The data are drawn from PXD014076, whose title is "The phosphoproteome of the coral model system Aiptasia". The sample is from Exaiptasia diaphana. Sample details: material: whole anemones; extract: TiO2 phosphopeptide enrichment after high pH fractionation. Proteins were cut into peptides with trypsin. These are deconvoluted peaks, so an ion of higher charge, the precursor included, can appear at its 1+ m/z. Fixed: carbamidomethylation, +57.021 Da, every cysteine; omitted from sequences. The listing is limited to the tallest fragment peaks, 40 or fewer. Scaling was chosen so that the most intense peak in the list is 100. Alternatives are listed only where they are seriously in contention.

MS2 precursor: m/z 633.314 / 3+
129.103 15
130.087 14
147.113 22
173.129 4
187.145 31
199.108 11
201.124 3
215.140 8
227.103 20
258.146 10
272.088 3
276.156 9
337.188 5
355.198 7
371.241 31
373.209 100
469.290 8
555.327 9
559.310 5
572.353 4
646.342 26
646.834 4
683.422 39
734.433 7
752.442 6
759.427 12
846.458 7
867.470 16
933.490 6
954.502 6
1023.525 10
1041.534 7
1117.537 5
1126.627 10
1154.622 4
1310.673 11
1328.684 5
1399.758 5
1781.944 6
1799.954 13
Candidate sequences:
  TIRPSKS[+79.9663]DSSLSSVPEK: 0.90
  TIRPSKSDS[+79.9663]SLSSVPEK: 0.05
Localization is not certain.
Theoretical neutral mass: 1896.9194 Da | Intensity explained: 85% | Bond coverage: 12 of 16 | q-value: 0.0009 | Organism: Exaiptasia diaphana | Precursor neutral mass: 1896.920 Da | Order not fixed by the main ion series: T1-I2, P4-S5, S7-D8, S13-V14
Fragment ions (first sequence): y3 (373.209) | b6 (683.422) | b3 (371.241) | a2 (187.145) | y6 (646.342) | y1 (147.113) | PE internal (227.103) | b8-H3PO4 (867.470) | y1-H2O (129.103) | y1-NH3 (130.087) | y7 (759.427) | PE-CO internal (199.108) | y2-H2O (258.146) | b5 (555.327) | y2 (276.156) | RPSK internal (469.290) | b2 (215.140) | b10-H3PO4 (1041.534) | y8 (846.458) | y3-H2O (355.198) | y9 (933.490) | b9-H3PO4 (954.502) | b7-H3PO4 (752.442) | b13-H3PO4 (1328.684) | y11-H3PO4 (1117.537) | y5 (559.310) | b11-H3PO4 (1154.622) | SL-CO internal (173.129) | SL internal (201.124)